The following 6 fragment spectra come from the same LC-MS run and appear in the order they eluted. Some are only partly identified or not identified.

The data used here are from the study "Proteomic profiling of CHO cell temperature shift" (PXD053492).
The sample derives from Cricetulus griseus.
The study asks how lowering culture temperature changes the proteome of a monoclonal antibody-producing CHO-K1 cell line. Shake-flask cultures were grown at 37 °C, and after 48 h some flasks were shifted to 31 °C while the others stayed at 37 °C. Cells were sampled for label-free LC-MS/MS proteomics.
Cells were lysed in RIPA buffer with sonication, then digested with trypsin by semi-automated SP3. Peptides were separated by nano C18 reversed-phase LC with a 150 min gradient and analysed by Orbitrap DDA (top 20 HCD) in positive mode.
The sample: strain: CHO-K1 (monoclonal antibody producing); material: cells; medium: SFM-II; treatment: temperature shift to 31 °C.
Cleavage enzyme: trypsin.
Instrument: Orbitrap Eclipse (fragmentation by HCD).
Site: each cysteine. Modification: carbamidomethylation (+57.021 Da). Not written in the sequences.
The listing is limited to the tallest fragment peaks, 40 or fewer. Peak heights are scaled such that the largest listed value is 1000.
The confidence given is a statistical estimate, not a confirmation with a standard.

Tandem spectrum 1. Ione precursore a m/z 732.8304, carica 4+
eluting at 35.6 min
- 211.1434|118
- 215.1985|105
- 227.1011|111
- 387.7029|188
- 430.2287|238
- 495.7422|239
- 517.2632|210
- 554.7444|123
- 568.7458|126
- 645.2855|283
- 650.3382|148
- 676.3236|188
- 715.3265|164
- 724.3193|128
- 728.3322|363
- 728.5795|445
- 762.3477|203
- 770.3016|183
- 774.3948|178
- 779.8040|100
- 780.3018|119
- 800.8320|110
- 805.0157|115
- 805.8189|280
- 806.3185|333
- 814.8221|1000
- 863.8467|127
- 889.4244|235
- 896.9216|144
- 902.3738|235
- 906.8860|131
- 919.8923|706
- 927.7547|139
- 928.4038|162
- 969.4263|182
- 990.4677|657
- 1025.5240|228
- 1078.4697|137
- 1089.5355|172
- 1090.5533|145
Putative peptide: TREEEPCPHSCSSAPLVTDKESPGEK at M+1
Match probability: 0.90
Alternatives: none found
Bond coverage: 11 of 25
Explained peaks: [(430.2287, "y4"), (517.2632, "y5"), (774.3948, "y7"), (387.7029, "y7++"), (889.4244, "y8"), (990.4677, "y9"), (495.7422, "y9++"), (1089.5355, "y10"), (650.3382, "y12++"), (645.2855, "b5"), (902.3738, "b7"), (568.7458, "b9++"), (814.8221, "b14++"), (919.8923, "b16++"), (969.4263, "b17++"), (927.7547, "b25+++"), (724.3193, "b6-H2O"), (770.3016, "b13-H2O++"), (805.8189, "b14-H2O++"), (806.3185, "b14-NH3++"), (728.3322, "parent-NH3++++"), (211.1434, "int(PL)"), (227.1011, "int(EP)"), (728.5795, "parent-NH3++++ 13C")]

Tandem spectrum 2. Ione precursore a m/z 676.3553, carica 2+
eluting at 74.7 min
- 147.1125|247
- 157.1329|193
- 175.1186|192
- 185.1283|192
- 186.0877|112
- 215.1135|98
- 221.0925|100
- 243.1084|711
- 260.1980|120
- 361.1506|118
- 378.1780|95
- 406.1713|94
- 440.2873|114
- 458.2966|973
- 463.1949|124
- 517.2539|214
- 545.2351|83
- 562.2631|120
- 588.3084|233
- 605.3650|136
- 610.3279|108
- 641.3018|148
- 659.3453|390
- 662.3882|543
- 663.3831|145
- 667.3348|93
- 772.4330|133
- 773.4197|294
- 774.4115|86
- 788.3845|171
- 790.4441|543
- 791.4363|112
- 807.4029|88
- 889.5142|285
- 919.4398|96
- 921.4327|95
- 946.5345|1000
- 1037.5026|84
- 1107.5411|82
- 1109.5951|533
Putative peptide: GGQYGVQGFPTIK
Match probability: 0.99
Alternatives: none found
Bond coverage: 9 of 12 | Source protein: Protein disulfide-isomerase A6 (Pdia6, A0A8C2MCQ6) | Taxon: Cricetulus griseus
Explained peaks: [(147.1125, "y1"), (260.1980, "y2"), (458.2966, "y4"), (605.3650, "y5"), (662.3882, "y6"), (790.4441, "y7"), (889.5142, "y8"), (946.5345, "y9"), (1109.5951, "y10"), (243.1084, "b3"), (406.1713, "b4"), (463.1949, "b5"), (562.2631, "b6"), (440.2873, "y4-H2O"), (772.4330, "y7-H2O"), (773.4197, "y7-NH3"), (610.3279, "y11-H2O++"), (545.2351, "b6-NH3"), (215.1135, "a3"), (378.1780, "a4"), (186.0877, "int(GQ)"), (221.0925, "int(YG)")]

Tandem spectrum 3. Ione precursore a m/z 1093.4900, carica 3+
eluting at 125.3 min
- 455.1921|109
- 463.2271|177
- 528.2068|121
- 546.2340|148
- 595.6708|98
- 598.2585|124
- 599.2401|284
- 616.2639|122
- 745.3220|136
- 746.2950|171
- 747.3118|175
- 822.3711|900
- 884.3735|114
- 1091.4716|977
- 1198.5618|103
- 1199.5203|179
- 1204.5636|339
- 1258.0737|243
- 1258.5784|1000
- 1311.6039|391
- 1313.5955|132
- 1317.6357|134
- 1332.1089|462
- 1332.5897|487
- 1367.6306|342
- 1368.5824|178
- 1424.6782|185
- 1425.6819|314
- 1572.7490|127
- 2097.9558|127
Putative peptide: SNTGGQAFPQCVFDHWQ(+0.98)ILPGDPFDNSSR
Match probability: 0.45
Alternatives: SNTGGQAFPQ(+0.98)CVFDHWQILPGDPFDNSSR (0.35)
Positional isomers that this scan does not fully resolve.
Explained peaks (first sequence): [(463.2271, "y4"), (822.3711, "y7"), (1091.4716, "y10"), (546.2340, "y10++"), (1204.5636, "y11"), (1317.6357, "y12"), (1258.5784, "y21++"), (1332.1089, "y22++"), (1367.6306, "y23++"), (616.2639, "b7"), (528.2068, "b6-NH3"), (598.2585, "b7-H2O"), (599.2401, "b7-NH3"), (745.3220, "b8-H2O"), (747.3118, "int(PQCVFD)")]

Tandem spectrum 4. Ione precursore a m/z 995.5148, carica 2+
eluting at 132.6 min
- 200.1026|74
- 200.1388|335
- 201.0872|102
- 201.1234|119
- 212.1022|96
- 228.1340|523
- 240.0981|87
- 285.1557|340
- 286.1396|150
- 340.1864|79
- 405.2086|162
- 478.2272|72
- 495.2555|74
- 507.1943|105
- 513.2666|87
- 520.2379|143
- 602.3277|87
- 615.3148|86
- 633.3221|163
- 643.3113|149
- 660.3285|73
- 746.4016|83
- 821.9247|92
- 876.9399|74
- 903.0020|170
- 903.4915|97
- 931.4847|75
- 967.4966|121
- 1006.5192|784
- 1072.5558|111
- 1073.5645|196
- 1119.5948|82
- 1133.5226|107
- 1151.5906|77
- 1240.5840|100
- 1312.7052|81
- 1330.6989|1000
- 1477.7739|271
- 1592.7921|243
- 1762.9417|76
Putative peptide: NLGLDFPNLPYLLDGSNK
Match probability: 0.99
Alternatives: none found
Bond coverage: 11 of 17
Explained peaks: [(405.2086, "y4"), (520.2379, "y5"), (633.3221, "y6"), (746.4016, "y7"), (1006.5192, "y9"), (1119.5948, "y10"), (1330.6989, "y12"), (1477.7739, "y13"), (1592.7921, "y14"), (228.1340, "b2"), (285.1557, "b3"), (513.2666, "b5"), (660.3285, "b6"), (615.3148, "y6-H2O"), (495.2555, "b5-H2O"), (643.3113, "b6-NH3"), (200.1388, "a2"), (212.1022, "int(PN)"), (286.1396, "int(GLD)")]

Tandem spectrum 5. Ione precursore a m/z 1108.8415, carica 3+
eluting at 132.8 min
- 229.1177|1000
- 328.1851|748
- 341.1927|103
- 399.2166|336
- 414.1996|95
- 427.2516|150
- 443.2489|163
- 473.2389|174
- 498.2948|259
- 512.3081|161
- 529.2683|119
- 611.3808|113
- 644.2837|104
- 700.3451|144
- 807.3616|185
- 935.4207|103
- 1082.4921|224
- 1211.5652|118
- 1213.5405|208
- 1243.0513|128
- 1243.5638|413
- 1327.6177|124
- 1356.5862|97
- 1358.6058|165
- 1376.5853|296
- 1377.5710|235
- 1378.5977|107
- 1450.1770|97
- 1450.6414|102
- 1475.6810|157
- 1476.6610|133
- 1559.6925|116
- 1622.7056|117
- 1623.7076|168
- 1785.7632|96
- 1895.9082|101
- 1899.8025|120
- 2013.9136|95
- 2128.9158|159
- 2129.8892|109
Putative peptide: VDIVAIN(+0.98)DPFIDLNCM(+15.99)VYMFQYDSTHGK at M+2
Match probability: 0.50
Alternatives: VDIVAINDPFIDLN(+0.98)CM(+15.99)VYMFQYDSTHGK at M+2 (0.35); VDIVAINDPFIDLNCM(+15.99)VYMFQYDSTHGK at M+3 (0.05)
The 1 Da shift has two readings: isotope or deamidation.
Explained peaks (first sequence): [(341.1927, "y3"), (529.2683, "y5"), (807.3616, "y7"), (935.4207, "y8"), (1082.4921, "y9"), (1213.5405, "y10"), (1376.5853, "y11"), (1475.6810, "y12"), (1622.7056, "y13"), (1356.5862, "y22++"), (328.1851, "b3"), (427.2516, "b4"), (498.2948, "b5"), (611.3808, "b6"), (1358.6058, "y11-H2O"), (473.2389, "int(DPFI)"), (1623.7076, "y13 13C")]

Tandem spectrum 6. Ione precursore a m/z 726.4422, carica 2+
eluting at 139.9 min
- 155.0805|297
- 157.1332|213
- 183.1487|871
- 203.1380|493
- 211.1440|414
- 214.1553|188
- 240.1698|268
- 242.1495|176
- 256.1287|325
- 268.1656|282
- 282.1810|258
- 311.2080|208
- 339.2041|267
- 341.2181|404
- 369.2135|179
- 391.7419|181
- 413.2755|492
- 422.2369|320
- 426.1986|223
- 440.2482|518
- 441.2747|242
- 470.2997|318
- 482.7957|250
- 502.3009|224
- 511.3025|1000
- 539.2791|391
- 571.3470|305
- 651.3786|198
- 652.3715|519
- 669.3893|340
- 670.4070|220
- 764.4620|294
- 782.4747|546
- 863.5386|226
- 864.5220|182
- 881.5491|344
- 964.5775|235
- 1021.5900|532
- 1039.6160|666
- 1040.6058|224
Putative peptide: QLGSGLLLVTGPLAL
Match probability: 0.99
Alternatives: none found
Bond coverage: 7 of 14
Explained peaks: [(203.1380, "y2"), (413.2755, "y4"), (470.2997, "y5"), (571.3470, "y6"), (670.4070, "y7"), (242.1495, "b2"), (669.3893, "b7"), (782.4747, "b8"), (881.5491, "b9"), (1039.6160, "b11"), (426.1986, "b5-NH3"), (539.2791, "b6-NH3"), (651.3786, "b7-H2O"), (652.3715, "b7-NH3"), (764.4620, "b8-H2O"), (863.5386, "b9-H2O"), (864.5220, "b9-NH3"), (964.5775, "b10-H2O"), (1021.5900, "b11-H2O"), (214.1553, "a2"), (155.0805, "int(GP)"), (183.1487, "int(PL-CO)"), (211.1440, "int(PL)"), (256.1287, "int(TGP)"), (268.1656, "int(GPL)"), (282.1810, "int(PLA)"), (339.2041, "int(GPLA)"), (369.2135, "int(TGPL)")]